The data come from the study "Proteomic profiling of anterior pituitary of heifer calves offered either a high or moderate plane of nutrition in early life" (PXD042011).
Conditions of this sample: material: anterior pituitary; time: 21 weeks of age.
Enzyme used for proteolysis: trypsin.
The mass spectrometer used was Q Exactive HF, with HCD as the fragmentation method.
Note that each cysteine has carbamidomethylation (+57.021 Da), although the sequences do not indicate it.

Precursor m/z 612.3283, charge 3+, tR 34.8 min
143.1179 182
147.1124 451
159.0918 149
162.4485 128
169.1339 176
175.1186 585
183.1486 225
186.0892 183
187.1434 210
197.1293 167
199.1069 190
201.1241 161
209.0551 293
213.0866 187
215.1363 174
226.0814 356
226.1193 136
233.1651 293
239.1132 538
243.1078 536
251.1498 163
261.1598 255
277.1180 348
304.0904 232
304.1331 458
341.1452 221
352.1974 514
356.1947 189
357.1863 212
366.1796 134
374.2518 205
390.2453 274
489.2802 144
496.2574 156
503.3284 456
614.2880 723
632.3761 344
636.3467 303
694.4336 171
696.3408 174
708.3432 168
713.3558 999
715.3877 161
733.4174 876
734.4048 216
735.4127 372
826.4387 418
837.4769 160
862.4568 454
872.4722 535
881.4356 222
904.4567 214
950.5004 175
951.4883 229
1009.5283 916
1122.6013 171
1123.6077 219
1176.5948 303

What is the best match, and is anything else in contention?
* KNGEGQVLFETEISRK, 99%

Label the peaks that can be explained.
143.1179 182 n/a
147.1124 451 y1
159.0918 149 n/a
162.4485 128 n/a
169.1339 176 n/a
175.1186 585 n/a
183.1486 225 n/a
186.0892 183 n/a
187.1434 210 n/a
197.1293 167 n/a
199.1069 190 n/a
201.1241 161 n/a
209.0551 293 n/a
213.0866 187 n/a
215.1363 174 n/a
226.0814 356 n/a
226.1193 136 b2-NH3
233.1651 293 n/a
239.1132 538 n/a
243.1078 536 n/a
251.1498 163 n/a
261.1598 255 n/a
277.1180 348 n/a
304.0904 232 n/a
304.1331 458 n/a
341.1452 221 n/a
352.1974 514 n/a
356.1947 189 n/a
357.1863 212 n/a
366.1796 134 n/a
374.2518 205 n/a
390.2453 274 y3
489.2802 144 n/a
496.2574 156 y8-H2O²⁺
503.3284 456 y4
614.2880 723 b6
632.3761 344 y5
636.3467 303 n/a
694.4336 171 n/a
696.3408 174 n/a
708.3432 168 n/a
713.3558 999 b7
715.3877 161 n/a
733.4174 876 y6
734.4048 216 n/a
735.4127 372 n/a
826.4387 418 b8
837.4769 160 n/a
862.4568 454 y7
872.4722 535 n/a
881.4356 222 n/a
904.4567 214 n/a
950.5004 175 n/a
951.4883 229 n/a
1009.5283 916 y8
1122.6013 171 n/a
1123.6077 219 n/a
1176.5948 303 n/a

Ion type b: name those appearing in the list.
b6, b7 and b8.

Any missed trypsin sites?
No cut occurred after K1 and R15, so the count is 2.